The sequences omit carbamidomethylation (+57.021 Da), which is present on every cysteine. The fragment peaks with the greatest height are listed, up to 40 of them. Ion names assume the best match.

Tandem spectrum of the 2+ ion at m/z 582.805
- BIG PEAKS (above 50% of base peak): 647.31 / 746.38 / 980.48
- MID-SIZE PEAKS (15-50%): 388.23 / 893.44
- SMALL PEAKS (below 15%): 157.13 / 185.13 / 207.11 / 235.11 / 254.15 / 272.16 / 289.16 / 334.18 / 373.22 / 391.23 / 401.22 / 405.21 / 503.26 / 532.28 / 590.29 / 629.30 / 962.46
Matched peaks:
289.16 → y(3)
388.23 → y(4)
503.26 → y(5)
590.29 → y(6)
647.31 → y(7)
746.38 → y(8)
893.44 → y(9)
980.48 → y(10)
185.13 → b(2)
272.16 → b(3)
629.30 → y(7)-18
962.46 → y(10)-18
254.15 → b(3)-18
401.22 → b(4)-18
157.13 → a(2)
207.11 → internal SF-28
235.11 → internal SF
334.18 → internal SFV
Best hit: AISFVGSDVGGR 99%
Modified residues: none
Elemental formula: C50H81N15O17
Intensity explained: 99%
Source protein: methylmalonate-semialdehyde dehydrogenase (CoA acylating) (PPAR00522_LOCUS416, A0A7S0UIT6)
Location: 258-269
Measured neutral mass: 1163.595 Da

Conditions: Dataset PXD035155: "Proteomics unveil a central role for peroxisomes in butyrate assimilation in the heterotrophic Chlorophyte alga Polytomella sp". Taxon: Polytomella sp. SAG 198.80. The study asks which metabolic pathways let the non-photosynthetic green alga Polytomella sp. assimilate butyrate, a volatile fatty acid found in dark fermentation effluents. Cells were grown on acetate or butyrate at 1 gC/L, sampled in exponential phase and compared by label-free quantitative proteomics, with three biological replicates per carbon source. Sample details: strain: SAG 198.80; material: cells; medium: HBP medium with butyrate (1 gC/L); time: exponential growth phase. Digested with trypsin. Analysis was carried out on Q Exactive HF.